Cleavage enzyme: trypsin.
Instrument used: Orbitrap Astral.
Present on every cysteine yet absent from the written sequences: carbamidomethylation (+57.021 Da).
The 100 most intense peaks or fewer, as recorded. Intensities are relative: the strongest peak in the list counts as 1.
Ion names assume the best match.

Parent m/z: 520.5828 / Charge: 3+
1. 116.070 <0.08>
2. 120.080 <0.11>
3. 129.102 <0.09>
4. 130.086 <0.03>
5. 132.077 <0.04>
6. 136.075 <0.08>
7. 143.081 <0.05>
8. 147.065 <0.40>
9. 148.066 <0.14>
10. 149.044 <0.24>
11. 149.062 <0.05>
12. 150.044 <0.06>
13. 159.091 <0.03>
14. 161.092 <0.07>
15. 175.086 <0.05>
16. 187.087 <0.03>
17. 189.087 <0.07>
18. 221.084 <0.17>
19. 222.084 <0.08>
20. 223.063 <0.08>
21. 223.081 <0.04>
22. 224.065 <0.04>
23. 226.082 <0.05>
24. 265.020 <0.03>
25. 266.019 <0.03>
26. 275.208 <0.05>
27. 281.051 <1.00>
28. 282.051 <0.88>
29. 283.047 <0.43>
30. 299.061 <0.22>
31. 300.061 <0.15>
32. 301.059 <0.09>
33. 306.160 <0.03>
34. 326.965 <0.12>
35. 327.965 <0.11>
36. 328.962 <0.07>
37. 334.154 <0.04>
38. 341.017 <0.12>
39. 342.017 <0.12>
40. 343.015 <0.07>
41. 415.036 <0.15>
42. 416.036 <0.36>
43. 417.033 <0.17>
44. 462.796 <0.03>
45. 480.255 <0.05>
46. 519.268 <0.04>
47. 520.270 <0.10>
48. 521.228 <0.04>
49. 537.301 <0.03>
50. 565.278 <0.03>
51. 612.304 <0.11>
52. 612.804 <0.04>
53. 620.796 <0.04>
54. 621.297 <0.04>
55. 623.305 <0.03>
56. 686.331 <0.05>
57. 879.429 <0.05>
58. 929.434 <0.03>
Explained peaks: 275.208 y2, 537.301 y4, 929.434 y7, 565.278 y9^2, 686.331 y11^2, 189.087 b2, 129.102 y1-H2O, 130.086 y1-NH3, 620.796 y10-NH3^2, 161.092 a2, 120.080 imm. F, 136.075 imm. Y, 621.297 y10-NH3^2 M+1
Proposed peptides:
1. STNQSLDNYFDKK	0.90
PTMs: none
Elemental formula: C67H102N18O25
Calculated monoisotopic mass: 1558.7264 Da
Mass error: +0.1 ppm
Matched intensity: 10%
Precursor neutral mass: 1558.727 Da